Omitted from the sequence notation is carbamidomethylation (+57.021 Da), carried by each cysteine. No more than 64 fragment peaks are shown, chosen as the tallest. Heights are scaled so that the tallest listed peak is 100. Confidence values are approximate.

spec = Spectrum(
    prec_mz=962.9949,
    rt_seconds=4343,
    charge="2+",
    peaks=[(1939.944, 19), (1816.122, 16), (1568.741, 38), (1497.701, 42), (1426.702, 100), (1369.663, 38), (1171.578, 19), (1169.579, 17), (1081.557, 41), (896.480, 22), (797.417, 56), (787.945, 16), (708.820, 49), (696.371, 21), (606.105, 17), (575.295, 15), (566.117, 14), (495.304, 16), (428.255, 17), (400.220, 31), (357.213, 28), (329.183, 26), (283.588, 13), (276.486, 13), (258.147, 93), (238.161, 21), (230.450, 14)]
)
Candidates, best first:
1. SAVVAAGGGSSGQVTSNGSIGR[+6.0201] (confidence 0.99)
Modifications: a heavy SILAC label on R22; Chemical formula: C70[13C]6H131N27O31; Mass error: +2.4 ppm; Protein's organism: Homo sapiens; Measured neutral mass: 1923.975 Da; Order not fixed by the main ion series: S1-V3, G8-S11, G12-Q13, S16-N17, G18-I20, G21-R22
Annotation:
ion	m/z
y2	238.161
b3	258.147
QVT internal	329.183
b4	357.213
b5	428.255
y5	495.304
y7	696.371
y8	797.417
y9	896.480
y11	1081.557
y15	1369.663
y16	1426.702
y18	1568.741

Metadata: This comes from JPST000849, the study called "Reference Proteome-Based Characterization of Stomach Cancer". Sample from Homo sapiens. Sample conditions: strain: SNU-5; material: cells; health: stomach cancer; fraction: fraction 7. Peptides were produced with trypsin as the protease. How were the spectra acquired? On Q Exactive, using HCD.